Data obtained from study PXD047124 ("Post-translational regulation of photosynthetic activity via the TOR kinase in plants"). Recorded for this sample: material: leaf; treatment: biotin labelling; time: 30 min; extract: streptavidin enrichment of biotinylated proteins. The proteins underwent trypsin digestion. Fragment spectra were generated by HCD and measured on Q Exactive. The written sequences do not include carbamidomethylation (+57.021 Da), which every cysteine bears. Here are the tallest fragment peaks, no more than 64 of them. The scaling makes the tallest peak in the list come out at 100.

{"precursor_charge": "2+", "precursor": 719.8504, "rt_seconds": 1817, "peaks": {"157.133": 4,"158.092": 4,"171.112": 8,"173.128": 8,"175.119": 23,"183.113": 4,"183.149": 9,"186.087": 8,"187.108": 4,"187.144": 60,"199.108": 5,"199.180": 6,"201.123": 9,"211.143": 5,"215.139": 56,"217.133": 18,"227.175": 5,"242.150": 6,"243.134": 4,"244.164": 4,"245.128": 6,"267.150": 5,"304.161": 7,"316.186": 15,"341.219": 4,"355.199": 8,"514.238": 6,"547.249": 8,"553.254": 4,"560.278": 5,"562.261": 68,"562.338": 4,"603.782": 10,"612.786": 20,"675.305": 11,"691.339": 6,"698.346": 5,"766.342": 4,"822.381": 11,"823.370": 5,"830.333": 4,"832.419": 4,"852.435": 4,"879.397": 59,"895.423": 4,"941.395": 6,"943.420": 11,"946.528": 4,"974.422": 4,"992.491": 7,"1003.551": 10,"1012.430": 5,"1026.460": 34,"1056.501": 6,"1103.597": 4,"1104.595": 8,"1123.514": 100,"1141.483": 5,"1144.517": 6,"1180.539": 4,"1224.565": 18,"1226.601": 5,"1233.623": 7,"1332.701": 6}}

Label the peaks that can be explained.
- 175.119: y(1) +R
- 304.161: y(2) +E
- 547.249: y(4) +NE
- 675.305: y(5) +Q
- 822.381: y(6) +F
- 879.397: y(7) +G
- 1026.460: y(8) +F
- 1123.514: y(9) +P
- 562.261: y(9)++
- 1224.565: y(10) +T
- 612.786: y(10)++
- 215.139: b(2) +TL
- 316.186: b(3) +T
- 158.092: y(1)-NH3
- 553.254: y(9)-H2O++
- 603.782: y(10)-H2O++
- 187.144: a(2)
- 171.112: int. TP-CO
- 199.108: int. TP
- 217.133: int. PF-CO
- 245.128: int. PF

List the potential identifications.
#1 TLTPFGFQNEER, 0.99